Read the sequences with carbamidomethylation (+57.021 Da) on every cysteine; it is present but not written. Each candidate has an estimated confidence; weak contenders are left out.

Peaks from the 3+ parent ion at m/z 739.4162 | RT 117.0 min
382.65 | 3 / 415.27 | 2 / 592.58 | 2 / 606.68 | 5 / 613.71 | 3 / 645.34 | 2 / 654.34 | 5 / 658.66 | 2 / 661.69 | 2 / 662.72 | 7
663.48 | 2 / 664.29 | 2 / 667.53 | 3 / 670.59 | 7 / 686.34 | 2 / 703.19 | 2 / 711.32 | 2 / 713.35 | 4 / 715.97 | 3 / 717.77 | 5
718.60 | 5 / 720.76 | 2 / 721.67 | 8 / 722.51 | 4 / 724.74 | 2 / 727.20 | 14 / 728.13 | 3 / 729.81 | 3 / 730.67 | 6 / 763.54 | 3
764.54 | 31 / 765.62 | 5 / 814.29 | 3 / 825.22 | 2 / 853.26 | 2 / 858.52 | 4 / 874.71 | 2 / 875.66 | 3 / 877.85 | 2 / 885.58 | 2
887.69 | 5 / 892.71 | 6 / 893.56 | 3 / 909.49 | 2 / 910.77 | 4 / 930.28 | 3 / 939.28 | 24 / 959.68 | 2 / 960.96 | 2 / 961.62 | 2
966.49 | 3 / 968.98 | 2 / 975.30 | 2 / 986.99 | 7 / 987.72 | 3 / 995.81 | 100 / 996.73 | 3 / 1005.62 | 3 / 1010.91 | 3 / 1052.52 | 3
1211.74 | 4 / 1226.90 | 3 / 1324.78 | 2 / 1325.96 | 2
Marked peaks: 667.53 (y6), 721.67 (y12^2), 727.20 (b12^2), 764.54 (y7), 765.62 (y7+i), 892.71 (y8), 893.56 (y8+i), 910.77 (y15^2), 939.28 (y16^2), 995.81 (y17^2), 1005.62 (y9), 1211.74 (b10), 1324.78 (b11), 1325.96 (b11+i)
Leading candidate: IILGNTYHLWLQPGNDIIK(+8.01) (very high)
Theoretical neutral mass: 2215.2245 Da | Bond coverage: 8 of 18 | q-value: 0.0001 | Measured neutral mass: 2215.227 Da | Order taken from the database: N5-Y7, H8-W10, G14-K19

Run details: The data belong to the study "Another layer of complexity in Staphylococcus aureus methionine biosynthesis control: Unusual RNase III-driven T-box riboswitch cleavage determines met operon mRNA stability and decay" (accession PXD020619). The biological material was derived from Staphylococcus aureus subsp. aureus str. Newman. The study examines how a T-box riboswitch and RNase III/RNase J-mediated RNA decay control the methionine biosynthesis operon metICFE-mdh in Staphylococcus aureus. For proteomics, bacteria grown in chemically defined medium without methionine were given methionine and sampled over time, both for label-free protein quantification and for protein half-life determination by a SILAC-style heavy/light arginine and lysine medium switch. Proteins were proteolysed with trypsin. Tandem mass spectra were obtained by CID. Fragment masses are of low resolution, good to about 0.5 m/z.